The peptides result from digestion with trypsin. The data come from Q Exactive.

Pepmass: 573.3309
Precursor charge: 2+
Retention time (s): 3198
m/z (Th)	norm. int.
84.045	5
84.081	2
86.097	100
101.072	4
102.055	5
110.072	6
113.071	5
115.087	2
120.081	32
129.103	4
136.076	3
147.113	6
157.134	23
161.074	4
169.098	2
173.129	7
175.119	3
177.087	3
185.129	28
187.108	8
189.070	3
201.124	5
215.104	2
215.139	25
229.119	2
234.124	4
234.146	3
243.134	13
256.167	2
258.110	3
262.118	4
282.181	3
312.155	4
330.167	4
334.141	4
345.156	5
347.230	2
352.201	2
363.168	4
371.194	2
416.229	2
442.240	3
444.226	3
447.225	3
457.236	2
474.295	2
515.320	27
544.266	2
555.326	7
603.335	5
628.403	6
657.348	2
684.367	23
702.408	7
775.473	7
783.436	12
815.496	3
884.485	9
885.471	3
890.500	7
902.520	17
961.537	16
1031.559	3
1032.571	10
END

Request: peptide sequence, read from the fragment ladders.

Precursor m/z 573.3309 at 2+ works out to 1144.647 Da neutral mass.

y fragments, read from the C-terminus, starting with one water and one proton (19.018):
y1 147.113: +128.095 = K
y2 234.146: +87.033 = S
y3 347.230: +113.084 = L/I
y5 515.320: +168.090 = possibly A + P
y6 628.403: +113.083 = L/I
y7 775.473: +147.070 = F
y8 890.500: +115.027 = D
y9 961.537: +71.037 = A
y10 1032.571: +71.034 = A
Delta (MH+ - last y): 113.08 = L/I

b series, reading in from the N-terminus, initial value a proton (1.007):
b2 185.129: +184.122 = possibly A + L/I
b3 256.167: +71.038 = A
b4 371.194: +115.027 = D

What the steps support is LAADFL[gap 168.090]LSK; they leave the rest open. I and L are not distinguished.

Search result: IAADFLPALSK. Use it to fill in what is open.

168.090: PA, 168.090 by calculation
Calculated mass 1144.649 Da; observed 1144.647 Da.

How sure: 99%
Marked peaks:
m/z 84.081: immonium K-NH3
m/z 86.097: immonium L/I
m/z 120.081: immonium F
m/z 129.103: y(1)-H2O
m/z 147.113: y(1)
m/z 157.134: a(2)
m/z 169.098: int. PA
m/z 173.129: int. LS-CO
m/z 185.129: b(2)
m/z 201.124: int. LS
m/z 234.146: y(2)
m/z 256.167: b(3)
m/z 258.110: int. AAD
m/z 282.181: int. LPA
m/z 334.141: int. ADF
m/z 347.230: y(3)
m/z 371.194: b(4)
m/z 447.225: int. ADFL
m/z 515.320: y(5)
m/z 628.403: y(6)
m/z 775.473: y(7)
m/z 890.500: y(8)
m/z 961.537: y(9)
m/z 1032.571: y(10)
Probable second peptide in the scan: LESLVEDLVK [z=2] - b(2) 243.134, b(3) 330.167, y(4) 474.295, y(5) 603.335, y(6) 702.408, y(7) 815.496, y(8) 902.520, y(9) 1031.559